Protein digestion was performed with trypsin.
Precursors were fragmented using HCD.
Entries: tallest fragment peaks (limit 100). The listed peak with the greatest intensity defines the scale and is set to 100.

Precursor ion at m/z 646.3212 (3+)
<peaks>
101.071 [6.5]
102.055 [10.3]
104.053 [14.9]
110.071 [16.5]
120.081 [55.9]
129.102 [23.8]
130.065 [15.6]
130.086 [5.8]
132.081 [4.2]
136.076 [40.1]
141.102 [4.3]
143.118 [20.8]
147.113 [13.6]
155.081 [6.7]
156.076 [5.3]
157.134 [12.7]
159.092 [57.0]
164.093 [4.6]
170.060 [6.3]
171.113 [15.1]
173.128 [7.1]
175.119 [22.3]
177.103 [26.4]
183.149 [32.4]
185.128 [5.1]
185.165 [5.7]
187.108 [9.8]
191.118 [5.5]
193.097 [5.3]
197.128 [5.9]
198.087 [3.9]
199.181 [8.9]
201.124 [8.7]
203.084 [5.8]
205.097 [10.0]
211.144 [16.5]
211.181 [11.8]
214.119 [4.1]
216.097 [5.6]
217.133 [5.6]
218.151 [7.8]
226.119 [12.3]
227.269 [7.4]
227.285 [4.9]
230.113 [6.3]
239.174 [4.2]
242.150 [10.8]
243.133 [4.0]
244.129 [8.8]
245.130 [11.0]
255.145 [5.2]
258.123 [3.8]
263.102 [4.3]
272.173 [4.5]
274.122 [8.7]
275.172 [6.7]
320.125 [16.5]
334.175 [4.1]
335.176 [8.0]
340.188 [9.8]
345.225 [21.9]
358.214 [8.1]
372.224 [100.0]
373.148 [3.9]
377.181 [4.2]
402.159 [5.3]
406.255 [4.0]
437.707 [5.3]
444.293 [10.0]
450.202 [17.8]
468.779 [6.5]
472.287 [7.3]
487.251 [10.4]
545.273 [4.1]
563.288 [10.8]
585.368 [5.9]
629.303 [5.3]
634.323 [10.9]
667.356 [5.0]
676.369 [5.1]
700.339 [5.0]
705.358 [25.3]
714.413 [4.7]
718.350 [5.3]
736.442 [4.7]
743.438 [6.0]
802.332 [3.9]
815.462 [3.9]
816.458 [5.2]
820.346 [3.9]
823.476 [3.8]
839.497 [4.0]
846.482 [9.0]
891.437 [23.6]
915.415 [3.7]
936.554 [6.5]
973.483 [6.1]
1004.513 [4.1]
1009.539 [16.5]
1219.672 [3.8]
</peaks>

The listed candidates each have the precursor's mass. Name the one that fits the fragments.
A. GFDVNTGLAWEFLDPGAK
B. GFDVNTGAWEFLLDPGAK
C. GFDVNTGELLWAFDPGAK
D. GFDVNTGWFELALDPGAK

GFDVNTGELLWAFDPGAK (C).

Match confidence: very high, 99%
Fragment matches: 147.113 y1, 218.151 y2, 275.172 y3, 372.224 y4, 487.251 y5, 244.129 y5++, 634.323 y6, 705.358 y7, 891.437 y8, 1004.513 y9, 205.097 b2, 320.125 b3, 820.346 b8, 129.102 y1-H2O, 130.086 y1-NH3, 201.124 y2-NH3, 437.707 y8-NH3++, 802.332 b8-H2O, 915.415 b9-H2O, 177.103 a2, 226.119 internal PGA, 402.159 internal NTGE, 102.055 immonium E, 120.081 immonium F, 159.092 immonium W